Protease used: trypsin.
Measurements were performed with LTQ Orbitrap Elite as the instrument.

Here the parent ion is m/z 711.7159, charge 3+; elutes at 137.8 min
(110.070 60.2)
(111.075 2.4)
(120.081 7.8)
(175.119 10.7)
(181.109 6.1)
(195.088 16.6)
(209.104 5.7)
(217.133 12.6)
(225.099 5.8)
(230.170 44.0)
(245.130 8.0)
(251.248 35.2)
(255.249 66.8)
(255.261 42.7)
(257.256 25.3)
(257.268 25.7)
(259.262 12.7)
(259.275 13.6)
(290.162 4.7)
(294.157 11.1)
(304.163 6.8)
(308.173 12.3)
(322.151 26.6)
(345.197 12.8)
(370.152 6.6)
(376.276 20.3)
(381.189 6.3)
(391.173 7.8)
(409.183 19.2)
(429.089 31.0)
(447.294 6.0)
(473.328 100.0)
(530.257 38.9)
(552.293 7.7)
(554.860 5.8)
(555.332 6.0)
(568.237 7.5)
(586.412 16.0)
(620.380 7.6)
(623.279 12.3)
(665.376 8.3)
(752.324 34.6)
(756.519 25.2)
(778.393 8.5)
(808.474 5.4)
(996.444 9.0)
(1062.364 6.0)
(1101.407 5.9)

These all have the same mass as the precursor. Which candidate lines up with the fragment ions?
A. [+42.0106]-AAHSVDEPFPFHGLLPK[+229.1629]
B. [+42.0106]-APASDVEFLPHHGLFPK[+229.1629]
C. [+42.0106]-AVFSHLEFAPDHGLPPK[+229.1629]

A ([+42.0106]-AAHSVDEPFPFHGLLPK[+229.1629]). For the b and y ions, the match counts are 10 for A, 2 for B and 2 for C.

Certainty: 99%
Peak labels: 110.070 = H immonium, 111.075 = H immonium M+1, 120.081 = F immonium, 181.109 = int(AH-CO), 195.088 = int(HG), 209.104 = int(AH), 217.133 = int(PF-CO), 225.099 = int(HS), 230.170 = whole tag, 245.130 = int(PF), 294.157 = a3+, 308.173 = int(HGL), 322.151 = b3+, 376.276 = y1+, 381.189 = a4+, 391.173 = b4-H2O+, 409.183 = b4+, 447.294 = y6++, 473.328 = y2+, 552.293 = int(PFHGL), 586.412 = y3+, 623.279 = b6+, 665.376 = int(PFHGLL), 752.324 = b7+, 756.519 = y5+, 996.444 = b9+